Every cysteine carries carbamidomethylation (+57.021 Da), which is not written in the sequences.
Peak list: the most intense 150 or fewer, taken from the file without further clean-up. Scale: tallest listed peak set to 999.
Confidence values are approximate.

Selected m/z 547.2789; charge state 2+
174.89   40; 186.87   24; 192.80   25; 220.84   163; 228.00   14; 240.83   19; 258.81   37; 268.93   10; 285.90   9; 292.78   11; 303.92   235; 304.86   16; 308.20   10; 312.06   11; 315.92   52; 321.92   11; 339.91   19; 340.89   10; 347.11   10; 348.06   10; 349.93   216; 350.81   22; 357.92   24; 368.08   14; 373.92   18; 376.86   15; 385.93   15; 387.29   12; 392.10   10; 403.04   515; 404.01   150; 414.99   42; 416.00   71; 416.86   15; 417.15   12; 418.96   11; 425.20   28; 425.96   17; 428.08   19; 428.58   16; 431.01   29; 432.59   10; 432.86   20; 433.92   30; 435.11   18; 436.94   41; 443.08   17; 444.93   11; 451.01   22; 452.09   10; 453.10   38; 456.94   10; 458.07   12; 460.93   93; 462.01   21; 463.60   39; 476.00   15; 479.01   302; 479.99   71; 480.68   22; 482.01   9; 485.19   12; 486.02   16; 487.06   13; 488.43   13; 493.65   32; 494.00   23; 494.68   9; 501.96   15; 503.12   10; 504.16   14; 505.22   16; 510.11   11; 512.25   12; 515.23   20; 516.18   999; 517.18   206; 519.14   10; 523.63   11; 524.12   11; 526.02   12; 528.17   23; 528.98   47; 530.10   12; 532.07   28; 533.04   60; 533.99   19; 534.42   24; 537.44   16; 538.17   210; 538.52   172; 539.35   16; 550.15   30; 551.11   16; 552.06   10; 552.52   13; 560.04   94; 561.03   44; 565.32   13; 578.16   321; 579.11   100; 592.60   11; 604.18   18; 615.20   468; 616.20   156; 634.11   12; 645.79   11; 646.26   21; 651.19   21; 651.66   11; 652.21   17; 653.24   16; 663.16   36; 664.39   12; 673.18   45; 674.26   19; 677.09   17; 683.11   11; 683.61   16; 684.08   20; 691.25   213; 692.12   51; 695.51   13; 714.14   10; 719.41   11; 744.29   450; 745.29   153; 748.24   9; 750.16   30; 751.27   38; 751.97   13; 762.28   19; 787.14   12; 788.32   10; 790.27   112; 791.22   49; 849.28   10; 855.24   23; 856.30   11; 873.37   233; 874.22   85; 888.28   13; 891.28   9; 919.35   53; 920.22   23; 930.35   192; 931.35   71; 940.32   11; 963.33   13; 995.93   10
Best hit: YGEEVLVER (confidence 50%) or YGEEVIVER (confidence 50%)
Peak labels (best match): 174.89 (y1) | 303.92 (y2) | 403.04 (y3) | 516.18 (y4) | 615.20 (y5) | 744.29 (y6) | 873.37 (y7) | 930.35 (y8) | 220.84 (b2) | 349.93 (b3) | 479.01 (b4) | 578.16 (b5) | 691.25 (b6) | 790.27 (b7) | 919.35 (b8) | 855.24 (y7-18) | 560.04 (b5-18) | 673.18 (b6-18) | 451.01 (a4) | 550.15 (a5) | 663.16 (a6) | 538.17 (parent-18(2+)) | 350.81 (b3 iso1) | 404.01 (y3 iso1) | 479.99 (b4 iso1) | 517.18 (y4 iso1) | 561.03 (b5-18 iso1) | 579.11 (b5 iso1) | 616.20 (y5 iso1) | 674.26 (b6-18 iso1) | 692.12 (b6 iso1) | 745.29 (y6 iso1) | 791.22 (b7 iso1) | 856.30 (y7-18 iso1) | 874.22 (y7 iso1) | 920.22 (b8 iso1) | 931.35 (y8 iso1)

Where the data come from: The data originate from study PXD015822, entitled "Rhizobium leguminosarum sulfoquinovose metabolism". The analysed material came from Rhizobium cf. leguminosarum. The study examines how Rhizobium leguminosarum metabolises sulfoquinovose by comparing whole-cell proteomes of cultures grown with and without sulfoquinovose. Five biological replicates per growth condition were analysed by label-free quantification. Sample conditions: material: whole cell lysate; treatment: sulfoquinovose. Enzyme: trypsin. Acquisition: CID on LTQ Orbitrap Elite. Fragment m/z values are accurate only to about 0.5.